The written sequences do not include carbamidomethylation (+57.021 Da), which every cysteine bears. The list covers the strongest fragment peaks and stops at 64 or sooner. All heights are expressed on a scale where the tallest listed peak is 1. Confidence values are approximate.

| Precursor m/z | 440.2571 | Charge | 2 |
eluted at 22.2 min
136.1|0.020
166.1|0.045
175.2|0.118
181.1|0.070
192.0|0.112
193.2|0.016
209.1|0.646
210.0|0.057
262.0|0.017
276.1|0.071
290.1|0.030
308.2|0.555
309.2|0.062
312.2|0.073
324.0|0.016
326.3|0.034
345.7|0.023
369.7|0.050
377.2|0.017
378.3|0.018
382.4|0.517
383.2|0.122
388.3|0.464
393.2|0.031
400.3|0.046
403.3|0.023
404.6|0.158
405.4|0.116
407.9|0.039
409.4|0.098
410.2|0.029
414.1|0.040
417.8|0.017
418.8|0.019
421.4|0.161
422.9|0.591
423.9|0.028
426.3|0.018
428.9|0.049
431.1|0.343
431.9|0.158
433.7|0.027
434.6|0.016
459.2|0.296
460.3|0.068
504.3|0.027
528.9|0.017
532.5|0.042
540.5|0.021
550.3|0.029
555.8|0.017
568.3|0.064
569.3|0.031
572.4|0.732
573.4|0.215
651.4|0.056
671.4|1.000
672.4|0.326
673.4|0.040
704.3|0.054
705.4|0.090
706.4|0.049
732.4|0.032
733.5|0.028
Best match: AHVLFHR
Match confidence: 99%
PTMs: none; Elemental formula: C41H62N14O8; Precursor error: +13.8 ppm; Share of listed intensity explained: 62%; Bond coverage: 6 of 6; Order taken from the database: none
What each peak is: y1 at 175.2; y2 at 312.2; y3 at 459.2; y4 at 572.4; y5 at 671.4; y6^2 at 404.6; b2 at 209.1; b3 at 308.2; b4 at 421.4; b5 at 568.3; b6 at 705.4; b2-NH3 at 192.0; b3-H2O at 290.1; b4-H2O at 403.3; b5-H2O at 550.3; a2 at 181.1; a4 at 393.2; precursor-H2O^2 at 431.1; y3 13C at 460.3; b5 13C at 569.3; y4 13C at 573.4; y5 13C at 672.4; b6 13C at 706.4

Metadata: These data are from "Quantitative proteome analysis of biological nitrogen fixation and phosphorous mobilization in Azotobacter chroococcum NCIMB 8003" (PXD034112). Experimental condition: organism: Azotobacter chroococcum; strain: NCIMB 8003; material: cells. Enzymatic digestion was performed using trypsin. How were the spectra acquired? On Orbitrap Fusion, using CID. Fragments were measured at unit resolution, so match them within 0.5 m/z.